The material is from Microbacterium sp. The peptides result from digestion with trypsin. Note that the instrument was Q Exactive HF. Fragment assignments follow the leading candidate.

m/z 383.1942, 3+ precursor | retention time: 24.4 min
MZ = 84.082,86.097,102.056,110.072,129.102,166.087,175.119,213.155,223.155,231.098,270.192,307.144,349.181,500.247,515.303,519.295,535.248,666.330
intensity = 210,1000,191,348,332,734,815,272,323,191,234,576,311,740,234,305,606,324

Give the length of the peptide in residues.
The peptide has 10 residues.

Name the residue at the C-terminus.
R (arginine).

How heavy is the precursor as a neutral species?
1146.561 Da, which is the difference m/z − 1.00728 multiplied by 3.

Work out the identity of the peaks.
86.097 imm L/I
102.056 imm E
175.119 y1+
270.192 b2+
349.181 y3+
500.247 b4+
535.248 y5+

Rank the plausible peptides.
RLDDLGESSR [firm]

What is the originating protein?
CobQ/CobB/MinD/ParA nucleotide binding domain-containing protein (MLI01_11030, A0A4Y4B396, Microbacterium maritypicum), residues 245 to 254; the same sequence is also encoded elsewhere (other genes: 3).

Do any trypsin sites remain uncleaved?
n = 1; after R1.

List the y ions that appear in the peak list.
y1, y3 and y5.